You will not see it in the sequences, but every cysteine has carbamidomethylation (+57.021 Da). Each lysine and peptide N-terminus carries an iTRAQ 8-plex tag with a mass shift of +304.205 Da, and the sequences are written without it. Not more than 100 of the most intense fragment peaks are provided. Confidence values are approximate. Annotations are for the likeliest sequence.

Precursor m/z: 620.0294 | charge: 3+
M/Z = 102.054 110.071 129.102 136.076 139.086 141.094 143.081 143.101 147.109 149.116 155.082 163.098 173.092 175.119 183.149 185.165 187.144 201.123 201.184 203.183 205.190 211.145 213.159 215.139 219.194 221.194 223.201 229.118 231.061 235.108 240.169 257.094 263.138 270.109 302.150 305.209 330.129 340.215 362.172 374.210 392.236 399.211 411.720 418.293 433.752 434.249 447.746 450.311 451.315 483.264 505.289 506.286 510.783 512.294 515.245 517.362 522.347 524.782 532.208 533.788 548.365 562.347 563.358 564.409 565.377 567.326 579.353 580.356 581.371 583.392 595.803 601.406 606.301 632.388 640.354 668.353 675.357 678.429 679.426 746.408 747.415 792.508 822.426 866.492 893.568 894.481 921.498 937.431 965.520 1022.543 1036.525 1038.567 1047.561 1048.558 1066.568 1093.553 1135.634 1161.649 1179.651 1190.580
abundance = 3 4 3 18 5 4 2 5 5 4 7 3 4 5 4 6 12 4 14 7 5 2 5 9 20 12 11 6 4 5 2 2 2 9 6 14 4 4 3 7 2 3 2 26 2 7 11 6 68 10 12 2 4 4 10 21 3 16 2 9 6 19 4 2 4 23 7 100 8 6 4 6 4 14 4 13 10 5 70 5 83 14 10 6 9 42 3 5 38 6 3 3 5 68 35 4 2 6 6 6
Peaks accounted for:
m/z 451.315: y1 +K
m/z 580.356: y2 +E
m/z 679.426: y3 +V
m/z 340.215: y3^2
m/z 792.508: y4 +L
m/z 418.293: b1 +L
m/z 517.362: b2 +V
m/z 632.388: b3 +D
m/z 747.415: b4 +D
m/z 894.481: b5 +F
m/z 965.520: b6 +A
m/z 1066.568: b7 +T
m/z 1179.651: b8 +L
m/z 562.347: y2-18
m/z 1048.558: b7-18
m/z 1161.649: b8-18
m/z 866.492: a5
m/z 1038.567: a7
m/z 155.082: internal AT-18
m/z 173.092: internal AT
m/z 185.165: internal LV-28
m/z 187.144: internal TL-28
m/z 201.123: internal VE-28
m/z 213.159: internal LV
m/z 215.139: internal TL
m/z 229.118: internal VE
m/z 231.061: internal DD
m/z 330.129: internal VDD
m/z 102.054: imm E
m/z 305.209: cleaved tag
Top candidate: LVDDFATLVEK, 99%
Chemical formula: C71[13C]14H140N18[15N]2O25 | Monoisotopic mass: 1857.0709 Da | Matched intensity: 61% | Cleavages seen: 10 of 10 | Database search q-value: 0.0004 | Neutral mass: 1857.066 Da | Order taken from the database: none

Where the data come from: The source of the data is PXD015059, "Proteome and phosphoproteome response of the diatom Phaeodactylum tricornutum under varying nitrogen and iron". Organism: Phaeodactylum tricornutum. Digestion was done with trypsin. The peptides were measured on LTQ Orbitrap Velos.